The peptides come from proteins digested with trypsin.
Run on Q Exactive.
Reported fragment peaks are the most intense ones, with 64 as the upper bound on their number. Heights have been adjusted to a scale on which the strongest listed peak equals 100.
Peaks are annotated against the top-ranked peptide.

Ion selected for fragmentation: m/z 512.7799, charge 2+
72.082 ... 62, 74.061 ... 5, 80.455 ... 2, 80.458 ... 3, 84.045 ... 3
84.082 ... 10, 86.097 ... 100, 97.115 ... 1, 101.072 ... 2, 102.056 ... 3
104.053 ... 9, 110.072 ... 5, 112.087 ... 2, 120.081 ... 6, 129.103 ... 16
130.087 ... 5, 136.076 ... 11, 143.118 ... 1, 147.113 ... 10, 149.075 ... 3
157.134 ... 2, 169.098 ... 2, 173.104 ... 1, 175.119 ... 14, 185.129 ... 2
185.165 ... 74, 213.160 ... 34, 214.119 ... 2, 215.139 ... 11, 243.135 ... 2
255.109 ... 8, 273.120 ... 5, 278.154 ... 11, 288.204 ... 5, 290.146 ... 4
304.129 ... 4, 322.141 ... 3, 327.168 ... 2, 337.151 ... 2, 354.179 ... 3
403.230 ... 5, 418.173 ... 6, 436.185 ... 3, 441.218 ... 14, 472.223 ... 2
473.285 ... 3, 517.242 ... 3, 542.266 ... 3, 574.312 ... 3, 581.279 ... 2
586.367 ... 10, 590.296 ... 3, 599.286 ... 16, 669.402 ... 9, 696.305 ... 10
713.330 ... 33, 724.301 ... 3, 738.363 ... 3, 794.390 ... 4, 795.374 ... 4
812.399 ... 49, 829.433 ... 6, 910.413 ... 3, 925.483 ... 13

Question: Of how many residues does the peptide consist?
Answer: Number of residues: 9.

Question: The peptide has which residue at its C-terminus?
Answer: That is lysine (K).

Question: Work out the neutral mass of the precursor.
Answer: 1023.545 Da, where the mass equals 2 times (m/z − 1.00728).

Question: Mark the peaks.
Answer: 147.113 (y(1)+) | 278.154 (y(2)+) | 441.218 (y(3)+) | 542.266 (y(4)+) | 599.286 (y(5)+) | 713.330 (y(6)+) | 812.399 (y(7)+) | 925.483 (y(8)+) | 213.160 (b(2)+) | 129.103 (y(1)-H2O+) | 130.087 (y(1)-NH3+) | 581.279 (y(5)-H2O+) | 696.305 (y(6)-NH3+) | 794.390 (y(7)-H2O+) | 795.374 (y(7)-NH3+) | 185.165 (a(2)+) | 214.119 (internal VN) | 255.109 (internal NGT-H2O) | 273.120 (internal NGT) | 304.129 (internal GTY-H2O) | 322.141 (internal GTY) | 436.185 (internal NGTY) | 72.082 (imm. V) | 74.061 (imm. T) | 84.082 (imm. K-NH3) | 86.097 (imm. L/I) | 104.053 (imm. M) | 136.076 (imm. Y)

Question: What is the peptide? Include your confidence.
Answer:
1. VLVNGTYMK - 99%